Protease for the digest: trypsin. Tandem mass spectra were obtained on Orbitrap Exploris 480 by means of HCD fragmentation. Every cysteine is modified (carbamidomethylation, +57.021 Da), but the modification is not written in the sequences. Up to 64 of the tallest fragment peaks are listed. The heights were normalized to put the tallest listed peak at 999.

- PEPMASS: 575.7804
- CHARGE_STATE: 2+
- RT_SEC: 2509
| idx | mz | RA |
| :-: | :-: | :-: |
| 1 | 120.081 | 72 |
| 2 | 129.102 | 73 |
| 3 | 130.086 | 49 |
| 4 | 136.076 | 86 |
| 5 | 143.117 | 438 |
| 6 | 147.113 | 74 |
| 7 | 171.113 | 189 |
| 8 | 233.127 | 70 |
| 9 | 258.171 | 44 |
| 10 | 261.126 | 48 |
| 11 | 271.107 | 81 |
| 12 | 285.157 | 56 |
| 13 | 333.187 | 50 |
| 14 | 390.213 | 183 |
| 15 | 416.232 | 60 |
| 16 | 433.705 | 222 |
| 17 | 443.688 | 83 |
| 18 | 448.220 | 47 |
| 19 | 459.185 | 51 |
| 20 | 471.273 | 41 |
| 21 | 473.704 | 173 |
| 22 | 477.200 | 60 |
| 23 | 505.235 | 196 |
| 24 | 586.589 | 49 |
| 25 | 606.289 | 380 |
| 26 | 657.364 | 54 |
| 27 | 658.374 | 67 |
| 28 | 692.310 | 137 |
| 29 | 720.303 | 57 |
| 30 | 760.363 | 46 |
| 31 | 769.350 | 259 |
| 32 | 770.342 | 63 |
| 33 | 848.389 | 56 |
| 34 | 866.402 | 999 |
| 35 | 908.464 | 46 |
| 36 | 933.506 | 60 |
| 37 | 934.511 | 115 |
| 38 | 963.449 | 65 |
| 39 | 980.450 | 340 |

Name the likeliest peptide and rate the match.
{"AVNPYTN(deam)GWK": "almost certain"}

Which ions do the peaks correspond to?
129.102 -> y1-H2O | 130.086 -> y1-NH3 | 136.076 -> imm. Y | 143.117 -> a2 | 147.113 -> y1 | 171.113 -> b2 | 285.157 -> b3 | 333.187 -> y2 | 390.213 -> y3 | 433.705 -> y7++ | 477.200 -> int. PYTN(deam) | 505.235 -> y4 | 606.289 -> y5 | 720.303 -> int. PYTN(deam)GW | 769.350 -> y6 | 848.389 -> y7-H2O | 866.402 -> y7 | 980.450 -> y8

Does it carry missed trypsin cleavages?
No, none.

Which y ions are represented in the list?
y1, y2, y3, y4, y5, y6, y7 and y8.

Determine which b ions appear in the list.
b2 and b3.

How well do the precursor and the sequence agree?
Error +0.7 ppm vs. calculated m/z 575.7800.